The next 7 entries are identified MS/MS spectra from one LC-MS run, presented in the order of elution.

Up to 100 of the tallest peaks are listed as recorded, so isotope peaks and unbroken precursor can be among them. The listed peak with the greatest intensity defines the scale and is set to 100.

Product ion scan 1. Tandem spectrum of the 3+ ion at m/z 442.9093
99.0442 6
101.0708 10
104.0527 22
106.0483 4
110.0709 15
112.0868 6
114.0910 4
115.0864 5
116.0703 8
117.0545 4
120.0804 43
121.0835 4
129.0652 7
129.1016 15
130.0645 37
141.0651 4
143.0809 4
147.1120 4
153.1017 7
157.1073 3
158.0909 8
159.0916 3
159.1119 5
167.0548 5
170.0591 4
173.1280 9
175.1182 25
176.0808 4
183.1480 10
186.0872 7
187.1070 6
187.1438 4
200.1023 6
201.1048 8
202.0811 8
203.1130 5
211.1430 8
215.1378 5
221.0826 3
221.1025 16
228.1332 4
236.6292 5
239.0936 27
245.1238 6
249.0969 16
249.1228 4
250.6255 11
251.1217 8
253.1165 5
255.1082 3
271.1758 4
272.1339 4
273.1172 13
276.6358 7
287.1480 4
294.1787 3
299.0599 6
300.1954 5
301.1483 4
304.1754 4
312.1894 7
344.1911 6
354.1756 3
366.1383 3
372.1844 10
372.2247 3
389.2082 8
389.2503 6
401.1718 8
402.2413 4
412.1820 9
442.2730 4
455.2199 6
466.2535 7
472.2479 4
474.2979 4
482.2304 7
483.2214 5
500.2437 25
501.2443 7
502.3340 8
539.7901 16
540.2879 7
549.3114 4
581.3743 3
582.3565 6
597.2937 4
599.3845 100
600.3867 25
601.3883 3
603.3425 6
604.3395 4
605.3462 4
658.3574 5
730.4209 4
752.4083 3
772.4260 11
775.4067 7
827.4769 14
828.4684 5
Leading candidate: VSGGAQPMPLTLR 0.99
Assignments:
  101.07 imm. Q
  104.05 imm. M
  112.09 imm. R-NH3
  157.11 y1-H2O
  158.09 y1-NH3
  159.11 a2
  175.12 y1
  186.09 GGA internal
  187.11 b2
  202.08 SGG internal
  271.18 y2-NH3
  273.12 SGGA internal
  294.18 PLT-H2O internal
  300.20 y5²⁺
  301.15 b4
  312.19 PLT internal
  344.19 a5
  354.18 b5-H2O
  372.18 b5
  372.22 y3-NH3
  389.25 y3
  472.25 a6
  482.23 b6-H2O
  483.22 b6-NH3
  500.24 b6
  501.24 b6 isotope
  502.33 y4
  581.37 y5-H2O
  582.36 y5-NH3
  597.29 b7
  599.38 y5
  600.39 y5 isotope
  601.39 y5 2nd isotope
  730.42 y6
  827.48 y7

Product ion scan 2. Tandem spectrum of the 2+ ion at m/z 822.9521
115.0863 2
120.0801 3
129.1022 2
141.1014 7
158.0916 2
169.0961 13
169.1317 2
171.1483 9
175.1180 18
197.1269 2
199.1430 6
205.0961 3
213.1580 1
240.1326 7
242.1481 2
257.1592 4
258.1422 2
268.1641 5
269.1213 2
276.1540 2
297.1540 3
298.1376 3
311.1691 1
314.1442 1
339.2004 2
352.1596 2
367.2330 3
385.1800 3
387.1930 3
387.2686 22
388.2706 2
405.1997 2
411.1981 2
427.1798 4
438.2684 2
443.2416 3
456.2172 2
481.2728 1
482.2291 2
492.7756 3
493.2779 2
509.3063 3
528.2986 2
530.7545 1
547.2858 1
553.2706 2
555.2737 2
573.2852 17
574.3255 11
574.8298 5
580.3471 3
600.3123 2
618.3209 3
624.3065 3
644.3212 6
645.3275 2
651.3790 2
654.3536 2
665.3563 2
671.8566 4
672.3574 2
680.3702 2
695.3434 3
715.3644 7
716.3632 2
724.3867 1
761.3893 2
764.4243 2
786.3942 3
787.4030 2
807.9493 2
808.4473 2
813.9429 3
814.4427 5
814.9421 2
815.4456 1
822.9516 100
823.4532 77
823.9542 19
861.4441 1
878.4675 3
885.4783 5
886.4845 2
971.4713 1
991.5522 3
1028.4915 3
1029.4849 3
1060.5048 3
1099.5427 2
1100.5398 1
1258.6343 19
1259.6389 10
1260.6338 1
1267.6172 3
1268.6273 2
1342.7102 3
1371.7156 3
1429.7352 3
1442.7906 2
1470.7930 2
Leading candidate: VVSPDRLNVYDIVR 0.99
Assignments:
  158.09 y1-NH3
  171.15 a2
  175.12 y1
  199.14 b2
  213.16 IV internal
  257.16 y2-NH3
  268.16 b3-H2O
  387.27 y3
  388.27 y3 isotope
  456.22 SPDR internal
  574.33 y9²⁺
  574.83 y9²⁺ isotope
  654.35 b6
  665.36 y5
  671.86 y11-NH3²⁺
  672.36 y11-NH3²⁺ isotope
  680.37 y11²⁺
  715.36 y12-NH3²⁺
  764.42 y6
  813.94 p-H2O²⁺
  814.44 p-NH3²⁺
  814.94 p-NH3²⁺ isotope
  815.45 p-NH3²⁺ 2nd isotope
  822.95 p²⁺
  823.45 p²⁺ isotope
  823.95 p²⁺ 2nd isotope
  861.44 y7-NH3
  878.47 y7
  991.55 y8
  1258.63 b11
  1259.64 b11 isotope
  1260.63 b11 2nd isotope
  1342.71 y11-NH3
  1371.72 b12
  1429.74 y12-NH3
  1442.79 a13
  1470.79 b13
Likely interfering peptide: FGVTAAAPVAVAAAPAAGGGAAAAPAEEK, charge 3, m/z 822.10; its peaks: b2 205.10, y2 276.15, b6 547.29, y5 573.29, b7 618.32, y6 644.32, y8 786.39, b10 885.48, y11 971.47, y12 1028.49, y15 1267.62

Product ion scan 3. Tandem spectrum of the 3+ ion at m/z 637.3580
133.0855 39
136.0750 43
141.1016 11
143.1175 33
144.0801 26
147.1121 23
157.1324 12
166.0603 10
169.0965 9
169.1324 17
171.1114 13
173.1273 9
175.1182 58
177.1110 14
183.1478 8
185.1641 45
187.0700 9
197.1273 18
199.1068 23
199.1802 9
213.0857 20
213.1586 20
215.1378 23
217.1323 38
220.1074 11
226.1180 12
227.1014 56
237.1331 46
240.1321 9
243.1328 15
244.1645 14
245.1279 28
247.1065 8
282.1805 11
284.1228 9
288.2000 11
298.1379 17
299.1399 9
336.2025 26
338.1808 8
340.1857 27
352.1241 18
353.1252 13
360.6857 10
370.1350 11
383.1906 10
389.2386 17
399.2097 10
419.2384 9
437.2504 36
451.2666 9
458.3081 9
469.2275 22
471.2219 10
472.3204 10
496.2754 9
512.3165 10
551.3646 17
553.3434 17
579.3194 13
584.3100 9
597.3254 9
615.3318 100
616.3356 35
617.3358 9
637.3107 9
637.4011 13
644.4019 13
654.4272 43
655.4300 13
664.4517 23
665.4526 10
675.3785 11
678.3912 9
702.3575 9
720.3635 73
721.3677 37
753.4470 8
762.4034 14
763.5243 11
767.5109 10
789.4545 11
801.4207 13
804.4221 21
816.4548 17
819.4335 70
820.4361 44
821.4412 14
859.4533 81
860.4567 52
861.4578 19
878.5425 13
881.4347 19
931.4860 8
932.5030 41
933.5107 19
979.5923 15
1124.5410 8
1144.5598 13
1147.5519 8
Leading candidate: RPILALVDTDGDTAAILR 0.90
Assignments:
  175.12 y1
  237.13 b2-NH3
  288.20 y2
  472.32 y4
  551.36 b5
  644.40 y6
  664.45 b6
  665.45 b6 isotope
  763.52 b7
  816.45 y8
  878.54 b8
  931.49 y9
  979.59 b9
  1147.55 y11

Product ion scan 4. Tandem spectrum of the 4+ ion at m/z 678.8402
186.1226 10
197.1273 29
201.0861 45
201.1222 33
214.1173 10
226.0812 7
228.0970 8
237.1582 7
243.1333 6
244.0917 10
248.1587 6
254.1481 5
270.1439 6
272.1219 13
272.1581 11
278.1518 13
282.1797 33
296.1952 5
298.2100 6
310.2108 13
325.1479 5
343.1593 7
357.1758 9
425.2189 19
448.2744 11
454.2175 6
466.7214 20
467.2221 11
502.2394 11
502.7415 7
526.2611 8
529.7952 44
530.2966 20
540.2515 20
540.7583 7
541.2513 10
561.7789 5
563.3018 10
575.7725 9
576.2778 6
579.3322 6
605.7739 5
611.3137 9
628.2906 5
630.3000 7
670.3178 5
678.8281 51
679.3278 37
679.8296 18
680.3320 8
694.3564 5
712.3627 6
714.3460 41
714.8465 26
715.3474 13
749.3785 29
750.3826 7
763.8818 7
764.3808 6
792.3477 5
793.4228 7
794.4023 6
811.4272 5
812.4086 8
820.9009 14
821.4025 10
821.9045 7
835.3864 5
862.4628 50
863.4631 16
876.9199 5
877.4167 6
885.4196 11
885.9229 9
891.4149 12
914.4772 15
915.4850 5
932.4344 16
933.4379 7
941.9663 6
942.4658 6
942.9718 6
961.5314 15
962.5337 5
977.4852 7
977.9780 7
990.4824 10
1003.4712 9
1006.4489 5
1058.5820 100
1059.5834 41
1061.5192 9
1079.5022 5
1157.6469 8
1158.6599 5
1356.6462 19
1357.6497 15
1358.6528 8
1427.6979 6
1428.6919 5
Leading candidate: AEASSISLALENVAPPRPMTHDFMK 0.99
Assignments:
  201.09 b2
  254.15 SLA-H2O internal
  272.12 b3
  272.16 SLA internal
  278.15 y2
  298.21 LAL internal
  325.15 ENV-H2O internal
  343.16 ENV internal
  357.18 LEN internal
  425.22 y3
  540.25 y4
  541.25 y4 isotope
  628.29 b7-H2O
  630.30 y10²⁺
  670.32 y11-NH3²⁺
  714.35 y12²⁺
  714.85 y12²⁺ isotope
  715.35 y12²⁺ 2nd isotope
  763.88 y13²⁺
  764.38 y13²⁺ isotope
  812.41 b23³⁺
  820.90 y14²⁺
  821.40 y14²⁺ isotope
  821.90 y14²⁺ 2nd isotope
  885.42 y15²⁺
  885.92 y15²⁺ isotope
  941.97 y16²⁺
  942.47 y16²⁺ isotope
  942.97 y16²⁺ 2nd isotope
  977.49 y17²⁺
  977.98 y17²⁺ isotope
  1006.45 y8
  1356.65 y11
  1357.65 y11 isotope
  1358.65 y11 2nd isotope
  1427.70 y12
  1428.69 y12 isotope

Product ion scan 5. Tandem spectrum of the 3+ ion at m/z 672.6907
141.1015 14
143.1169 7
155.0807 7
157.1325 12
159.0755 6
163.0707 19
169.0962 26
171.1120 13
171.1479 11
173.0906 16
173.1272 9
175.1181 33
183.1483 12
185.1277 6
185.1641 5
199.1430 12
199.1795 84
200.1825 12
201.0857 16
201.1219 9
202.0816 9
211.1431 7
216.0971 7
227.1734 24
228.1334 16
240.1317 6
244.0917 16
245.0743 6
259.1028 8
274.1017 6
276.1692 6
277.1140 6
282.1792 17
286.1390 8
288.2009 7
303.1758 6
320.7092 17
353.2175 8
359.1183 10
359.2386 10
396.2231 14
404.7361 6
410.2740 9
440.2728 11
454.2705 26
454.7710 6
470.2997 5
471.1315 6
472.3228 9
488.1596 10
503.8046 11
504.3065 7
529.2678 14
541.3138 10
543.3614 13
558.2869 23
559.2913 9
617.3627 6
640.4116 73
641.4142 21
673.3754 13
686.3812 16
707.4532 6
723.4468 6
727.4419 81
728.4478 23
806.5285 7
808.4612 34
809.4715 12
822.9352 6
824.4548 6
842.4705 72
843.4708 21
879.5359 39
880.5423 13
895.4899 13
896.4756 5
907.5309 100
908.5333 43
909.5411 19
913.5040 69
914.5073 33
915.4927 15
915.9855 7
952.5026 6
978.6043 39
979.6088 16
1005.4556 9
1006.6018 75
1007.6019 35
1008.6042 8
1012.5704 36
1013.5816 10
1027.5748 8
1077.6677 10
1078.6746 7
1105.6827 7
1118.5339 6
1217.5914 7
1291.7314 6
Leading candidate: ILNEDEFKELVKPALNSG 0.90
Assignments:
  163.07 y2
  199.18 a2
  200.18 a2 isotope
  227.17 b2
  259.10 y3-H2O
  277.11 y3
  558.29 y6
  559.29 y15³⁺
  686.38 y7
  1027.57 y10
  1118.53 b9
Likely interfering peptide: AEALRPLGVVVADSPALALR, charge 3, m/z 673.39; its peaks: y1 175.12, b2 201.09, y2 288.20, y3 359.24, y4 472.32, y5 543.36, y6 640.41, y7 727.44, b8 808.46, y8 842.47, b9 907.53, y9 913.50, b10 1006.60, y10 1012.57, b13 1291.73

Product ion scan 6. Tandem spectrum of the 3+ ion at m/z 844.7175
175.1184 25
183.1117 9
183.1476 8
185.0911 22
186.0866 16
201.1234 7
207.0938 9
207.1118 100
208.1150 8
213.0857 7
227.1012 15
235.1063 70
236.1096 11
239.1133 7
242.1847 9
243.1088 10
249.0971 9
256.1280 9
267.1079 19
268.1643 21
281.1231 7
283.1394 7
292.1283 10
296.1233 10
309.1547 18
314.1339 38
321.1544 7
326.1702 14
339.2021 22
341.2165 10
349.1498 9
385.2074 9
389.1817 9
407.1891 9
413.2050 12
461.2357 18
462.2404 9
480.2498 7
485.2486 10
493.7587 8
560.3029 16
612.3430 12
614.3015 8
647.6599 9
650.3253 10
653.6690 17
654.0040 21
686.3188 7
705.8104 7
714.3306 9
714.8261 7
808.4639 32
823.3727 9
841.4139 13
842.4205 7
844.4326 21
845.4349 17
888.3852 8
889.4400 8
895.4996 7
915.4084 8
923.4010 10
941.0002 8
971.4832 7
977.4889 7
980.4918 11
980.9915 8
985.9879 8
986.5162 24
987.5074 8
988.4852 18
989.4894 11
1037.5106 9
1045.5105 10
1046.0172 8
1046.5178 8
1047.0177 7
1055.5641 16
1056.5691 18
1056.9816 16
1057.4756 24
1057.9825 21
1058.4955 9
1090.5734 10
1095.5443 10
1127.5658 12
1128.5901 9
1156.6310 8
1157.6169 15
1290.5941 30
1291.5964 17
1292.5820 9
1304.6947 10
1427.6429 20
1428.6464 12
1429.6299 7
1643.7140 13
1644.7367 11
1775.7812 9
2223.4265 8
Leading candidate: AYGQPAVAMTDHGNMFGAVEFYR 0.99
Assignments:
  175.12 y1
  207.11 a2
  208.12 a2 isotope
  235.11 b2
  236.11 b2 isotope
  268.16 PAV internal
  283.14 GQP internal
  292.13 b3
  321.15 y2-NH3
  339.20 PAVA internal
  349.15 YGQ internal
  485.25 y3
  614.30 y4
  705.81 y12-NH3²⁺
  714.33 y12²⁺
  714.83 y12²⁺ isotope
  841.41 y7
  842.42 y7 isotope
  923.40 y16²⁺
  988.49 y8
  989.49 y8 isotope
  1056.98 y19²⁺
  1057.48 y19²⁺ isotope
  1057.98 y19²⁺ 2nd isotope
  1290.59 y11
  1291.60 y11 isotope
  1427.64 y12
  1428.65 y12 isotope
  1643.71 y14

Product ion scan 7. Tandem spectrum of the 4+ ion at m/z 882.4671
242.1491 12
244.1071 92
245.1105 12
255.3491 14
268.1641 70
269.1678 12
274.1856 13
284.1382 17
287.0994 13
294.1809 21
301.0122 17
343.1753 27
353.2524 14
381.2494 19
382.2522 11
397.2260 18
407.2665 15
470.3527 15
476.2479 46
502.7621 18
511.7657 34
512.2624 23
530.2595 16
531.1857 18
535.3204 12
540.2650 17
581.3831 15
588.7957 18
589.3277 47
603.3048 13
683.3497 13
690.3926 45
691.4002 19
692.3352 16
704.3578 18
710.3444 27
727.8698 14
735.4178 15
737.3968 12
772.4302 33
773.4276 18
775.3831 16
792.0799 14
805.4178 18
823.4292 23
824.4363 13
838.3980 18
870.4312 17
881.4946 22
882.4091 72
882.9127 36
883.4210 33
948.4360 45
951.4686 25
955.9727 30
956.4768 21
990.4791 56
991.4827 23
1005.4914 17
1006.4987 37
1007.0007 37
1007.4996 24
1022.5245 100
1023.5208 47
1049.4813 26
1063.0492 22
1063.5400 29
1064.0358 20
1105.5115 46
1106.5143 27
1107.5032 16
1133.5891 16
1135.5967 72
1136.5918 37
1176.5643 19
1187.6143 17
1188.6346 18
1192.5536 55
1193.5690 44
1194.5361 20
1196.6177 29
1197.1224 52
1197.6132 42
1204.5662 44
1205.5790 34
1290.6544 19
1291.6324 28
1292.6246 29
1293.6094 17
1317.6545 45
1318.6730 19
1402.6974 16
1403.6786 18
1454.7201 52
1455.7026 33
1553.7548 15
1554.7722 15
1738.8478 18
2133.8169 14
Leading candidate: LTADHATIQALPGILTATGQVHLVDSQADLTAER 0.99
Assignments:
  242.15 IQ internal
  268.16 b3-H2O
  269.17 b3-H2O isotope
  381.25 LPGI internal
  382.25 LPGI internal isotope
  476.25 y4
  502.76 b10-H2O²⁺
  511.77 b10²⁺
  512.26 b10²⁺ isotope
  589.33 y5
  692.34 b7-H2O
  704.36 y6
  710.34 b7
  727.87 y13²⁺
  737.40 b22³⁺
  775.38 y7
  805.42 b8-H2O
  823.43 b8
  824.44 b8 isotope
  951.47 b9
  955.97 y18²⁺
  956.48 y18²⁺ isotope
  990.48 y9
  991.48 y9 isotope
  1005.49 b10-NH3
  1006.50 y19²⁺
  1007.00 y19²⁺ isotope
  1007.50 y19²⁺ 2nd isotope
  1022.52 b10
  1023.52 b10 isotope
  1063.05 y20²⁺
  1105.51 y10
  1106.51 y10 isotope
  1135.60 b11
  1136.59 b11 isotope
  1187.61 y23-H2O²⁺
  1196.62 y23²⁺
  1197.12 y23²⁺ isotope
  1204.57 y11
  1205.58 y11 isotope
  1317.65 y12
  1454.72 y13
  1553.75 y14
  1738.85 y16

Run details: Sample source (organism): Nitrospira moscoviensis. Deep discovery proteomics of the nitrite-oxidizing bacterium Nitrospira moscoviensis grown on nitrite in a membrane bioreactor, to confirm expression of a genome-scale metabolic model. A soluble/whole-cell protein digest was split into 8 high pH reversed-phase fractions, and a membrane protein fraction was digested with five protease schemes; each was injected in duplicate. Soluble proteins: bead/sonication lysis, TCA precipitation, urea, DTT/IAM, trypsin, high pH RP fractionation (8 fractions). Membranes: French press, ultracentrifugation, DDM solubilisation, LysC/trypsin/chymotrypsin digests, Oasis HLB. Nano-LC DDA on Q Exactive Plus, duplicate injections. Protease: trypsin.